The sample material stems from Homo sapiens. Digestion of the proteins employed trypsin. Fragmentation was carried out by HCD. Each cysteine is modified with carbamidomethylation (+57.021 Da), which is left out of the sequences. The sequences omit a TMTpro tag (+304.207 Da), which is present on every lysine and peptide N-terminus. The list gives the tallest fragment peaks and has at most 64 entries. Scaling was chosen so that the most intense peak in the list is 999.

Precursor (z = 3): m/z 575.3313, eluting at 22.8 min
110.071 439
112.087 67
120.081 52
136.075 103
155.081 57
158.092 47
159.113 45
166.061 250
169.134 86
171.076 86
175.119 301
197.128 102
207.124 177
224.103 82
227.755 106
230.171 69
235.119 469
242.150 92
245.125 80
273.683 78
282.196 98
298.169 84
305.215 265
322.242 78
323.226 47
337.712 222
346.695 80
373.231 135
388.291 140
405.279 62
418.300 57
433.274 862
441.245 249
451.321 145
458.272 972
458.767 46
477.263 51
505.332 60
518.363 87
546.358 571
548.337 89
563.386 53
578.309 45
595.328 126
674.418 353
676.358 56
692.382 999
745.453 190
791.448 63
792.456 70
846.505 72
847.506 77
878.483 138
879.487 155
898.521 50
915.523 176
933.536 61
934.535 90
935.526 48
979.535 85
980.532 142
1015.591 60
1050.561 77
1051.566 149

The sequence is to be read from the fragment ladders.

Precursor m/z = 575.3313, charge = 3+, neutral mass = 1722.972 Da.

y series read C-terminus first; origin at water plus a proton (19.018):
y1 175.119: +156.101 = R
y 458.272: +283.153 = a stretch of undetermined residues
y 595.328: +137.056 = H
y 692.382: +97.054 = P
y 791.448: +99.066 = V
y 878.483: +87.035 = S
y 979.535: +101.052 = T
y 1050.561: +71.026 = A
Last y ion to MH+: 673.42 = a stretch of undetermined residues

b ions read from the N-terminal end; the starting point is a proton (1.007):
b1 433.274: +432.267 = Q with the terminal +304.21
b2 546.358: +113.084 = L/I
b3 674.418: +128.060 = Q
b4 745.453: +71.035 = A
b5 846.505: +101.052 = T
b6 933.536: +87.031 = S

Partial sequence: QLQATSVPH<gap 283.153>R. L stands for leucine or isoleucine, which have the same mass.

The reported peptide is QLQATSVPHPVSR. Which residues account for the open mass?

The gap of 283.153 is PVS, calculated 283.153.
The whole peptide comes to 1722.970 Da, against 1722.972 measured.

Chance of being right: 99%
Fragment assignments: 110.071 = imm. H, 112.087 = imm. R-NH3, 158.092 = y1-NH3, 169.134 = int. VP-CO, 175.119 = y1, 197.128 = int. VP, 207.124 = int. PH-CO, 235.119 = int. PH, 242.150 = int. LQ, 245.125 = y2-NH3, 298.169 = y5^2, 305.215 = tag ion, 346.695 = y6^2, 405.279 = a1, 433.274 = b1, 441.245 = y4-NH3, 458.272 = y4, 518.363 = a2, 546.358 = b2, 578.309 = y5-NH3, 595.328 = y5, 674.418 = b3, 692.382 = y6, 745.453 = b4, 791.448 = y7, 846.505 = b5, 847.506 = b5 isotope, 878.483 = y8, 915.523 = b6-H2O, 933.536 = b6, 979.535 = y9, 1050.561 = y10